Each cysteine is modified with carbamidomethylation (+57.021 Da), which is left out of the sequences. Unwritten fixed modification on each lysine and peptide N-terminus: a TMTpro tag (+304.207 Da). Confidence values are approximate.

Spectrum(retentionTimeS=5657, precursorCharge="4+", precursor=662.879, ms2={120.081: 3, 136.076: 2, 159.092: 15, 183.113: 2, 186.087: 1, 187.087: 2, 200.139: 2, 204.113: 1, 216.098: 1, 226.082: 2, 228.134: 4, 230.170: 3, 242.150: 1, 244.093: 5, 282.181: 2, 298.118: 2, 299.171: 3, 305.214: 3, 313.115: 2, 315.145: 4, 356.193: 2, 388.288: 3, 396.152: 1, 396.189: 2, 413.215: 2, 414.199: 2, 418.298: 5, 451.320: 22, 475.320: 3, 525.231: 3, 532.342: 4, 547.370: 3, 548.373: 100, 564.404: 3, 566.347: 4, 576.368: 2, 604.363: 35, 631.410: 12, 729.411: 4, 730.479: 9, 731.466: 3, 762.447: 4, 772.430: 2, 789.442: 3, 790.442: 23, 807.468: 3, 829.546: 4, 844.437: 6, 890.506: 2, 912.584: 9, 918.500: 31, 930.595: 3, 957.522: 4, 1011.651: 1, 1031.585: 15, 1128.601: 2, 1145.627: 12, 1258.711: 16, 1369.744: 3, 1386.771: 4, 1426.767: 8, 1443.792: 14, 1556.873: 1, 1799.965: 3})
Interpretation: LGEWQLNLQGINESTIPK - 99%
Formula: C107[13C]14H196N26[15N]4O35 | Monoisotopic mass: 2647.4830 Da | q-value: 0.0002 | Protein match: Serine/threonine-protein kinase mTOR (Mtor, P42346) | Protein's organism: Rattus norvegicus | Observed mass: 2647.487 Da | Residues the ladder does not order: N12-E13, S14-I16
Assigned peaks: 159.092 is W immonium; 186.087 is internal-QG; 200.139 is internal-LN-CO; 216.098 is internal-NE-CO; 226.082 is internal-NE-H2O; 228.134 is internal-LN; 242.150 is internal-QL; 244.093 is internal-NE; 299.171 is internal-LQG; 305.214 is tag ion; 315.145 is internal-WQ; 356.193 is internal-QLN; 413.215 is internal-NLQG; 414.199 is internal-GINE; 418.298 is b1; 451.320 is y1; 475.320 is b2; 548.373 is y2; 576.368 is a3; 604.363 is b3; 762.447 is a4; 772.430 is b4-H2O; 790.442 is b4; 890.506 is a5; 918.500 is b5; 1031.585 is b6; 1128.601 is b7-NH3; 1145.627 is b7; 1258.711 is b8; 1369.744 is b9-NH3; 1386.771 is b9; 1426.767 is b10-NH3; 1443.792 is b10; 1556.873 is b11; 1799.965 is b13

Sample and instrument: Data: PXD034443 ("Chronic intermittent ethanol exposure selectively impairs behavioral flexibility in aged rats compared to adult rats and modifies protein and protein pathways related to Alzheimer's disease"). The analysed material came from Rattus norvegicus. The sample: material: hippocampus; time: young adult (8 weeks old at start); tmt mix: ethanol gavage and water gavage rats; fraction: 10. Protein cleavage by trypsin. Instrument | Q Exactive HF.